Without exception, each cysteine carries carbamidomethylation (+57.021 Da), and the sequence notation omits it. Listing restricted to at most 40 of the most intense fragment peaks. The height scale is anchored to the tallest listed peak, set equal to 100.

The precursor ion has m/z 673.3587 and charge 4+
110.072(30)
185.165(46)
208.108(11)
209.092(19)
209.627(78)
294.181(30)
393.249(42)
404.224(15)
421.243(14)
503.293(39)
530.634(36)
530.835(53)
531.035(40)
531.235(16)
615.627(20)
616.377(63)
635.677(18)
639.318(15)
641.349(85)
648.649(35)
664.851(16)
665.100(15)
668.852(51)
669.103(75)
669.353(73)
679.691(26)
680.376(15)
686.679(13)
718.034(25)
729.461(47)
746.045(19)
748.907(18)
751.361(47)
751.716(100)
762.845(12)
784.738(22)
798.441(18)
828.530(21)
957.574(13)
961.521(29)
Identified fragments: 404.224 is y(3)+, 503.293 is y(4)+, 616.377 is y(5)+, 729.461 is y(6)+, 828.530 is y(7)+, 957.574 is y(8)+, 680.376 is y(11)++, 748.907 is y(12)++, 798.441 is y(13)++, 961.521 is y(16)++, 641.349 is y(16)+++, 679.691 is y(17)+++, 718.034 is y(18)+++, 751.716 is y(19)+++, 784.738 is y(20)+++, 208.108 is b(2)-H2O+, 209.092 is b(2)-NH3+, 421.243 is b(4)-NH3+, 751.361 is b(7)-H2O+, 668.852 is precursor-H2O++++, 669.103 is precursor-NH3++++, 110.072 is immonium H, 669.353 is precursor-NH3++++ iso1
Candidate: QPLVTDDPTQVHHHQEVILVQTR - secure
Molecular formula: C117H188N36O37 | Theoretical neutral mass: 2689.3936 Da | Share of listed intensity explained: 63% | Bond coverage: 14 of 22 | From protein: Transcriptional repressor protein YY1 (YY1, P25490) | Location: 87-109 | Protein's organism: Homo sapiens | Order not shown by the fragments: Q1-L3, P8-Q10, H13-Q15, Q21-R23

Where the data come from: Organism: Homo sapiens. U2OS cells expressing lysine-deficient SUMO (K0-SUMO); SUMO-conjugated proteins purified, digested with Lys-C, SUMO-modified peptides enriched, measured unfractionated and in fractions F0-F6 on a Q Exactive HF. Conditions of this sample: strain: U2OS; material: cells; extract: SUMO-modified peptides enriched; method: Q Exactive HF, fractionated; fraction: fraction 4. Frag. method: HCD.